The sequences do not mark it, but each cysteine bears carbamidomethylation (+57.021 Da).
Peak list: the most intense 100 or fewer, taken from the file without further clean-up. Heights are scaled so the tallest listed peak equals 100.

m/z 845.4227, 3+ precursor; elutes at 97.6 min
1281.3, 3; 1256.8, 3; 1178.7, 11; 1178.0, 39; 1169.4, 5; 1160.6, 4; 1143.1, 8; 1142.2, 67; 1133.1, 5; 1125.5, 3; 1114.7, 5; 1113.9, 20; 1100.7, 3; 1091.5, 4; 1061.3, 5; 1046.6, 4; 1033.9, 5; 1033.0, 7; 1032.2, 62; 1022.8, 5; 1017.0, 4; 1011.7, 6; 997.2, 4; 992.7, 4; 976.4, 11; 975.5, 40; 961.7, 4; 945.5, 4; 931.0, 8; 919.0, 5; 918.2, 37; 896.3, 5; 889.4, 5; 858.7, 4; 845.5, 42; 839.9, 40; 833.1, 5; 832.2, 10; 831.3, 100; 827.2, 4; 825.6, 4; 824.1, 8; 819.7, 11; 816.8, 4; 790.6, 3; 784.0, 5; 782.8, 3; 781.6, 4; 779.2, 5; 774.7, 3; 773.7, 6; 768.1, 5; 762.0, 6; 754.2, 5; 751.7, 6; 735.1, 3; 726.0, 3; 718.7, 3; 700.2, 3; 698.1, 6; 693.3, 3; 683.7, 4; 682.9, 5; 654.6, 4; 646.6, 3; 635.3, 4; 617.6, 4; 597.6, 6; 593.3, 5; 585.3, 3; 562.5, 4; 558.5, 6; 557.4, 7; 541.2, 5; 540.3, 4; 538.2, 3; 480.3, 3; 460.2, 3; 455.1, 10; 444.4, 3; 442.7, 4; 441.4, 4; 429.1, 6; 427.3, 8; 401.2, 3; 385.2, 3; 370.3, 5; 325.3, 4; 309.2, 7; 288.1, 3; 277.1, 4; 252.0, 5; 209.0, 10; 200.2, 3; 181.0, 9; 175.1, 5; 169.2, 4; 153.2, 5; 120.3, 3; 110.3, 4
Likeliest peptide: (+43.01)-HAGYLDGFELSRAEAEALIMAAR, 0.70
Neutral mass: 2533.246 Da
Peaks accounted for:
y1 +R	175.1
y9	945.5
y17²⁺	918.2
y18²⁺ +D	975.5
y19²⁺ +L	1032.2
y20²⁺ +Y	1113.9
y21²⁺ +G	1142.2
y22²⁺ +A	1178.0
b1 +(+43.01)-H	181.0
b2 +A	252.0
b3 +G	309.2
b5 +YL	585.3
b6 +D	700.2
b15²⁺	831.3
b4-NH3	455.1

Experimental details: Sample organism: Methylorubrum extorquens PA1. Sample conditions: strain: PA1; material: bacterial cells. The digesting enzyme was trypsin. Fragmentation: HCD; instrument: Orbitrap Fusion. Fragments were measured at unit resolution, so match them within 0.5 m/z.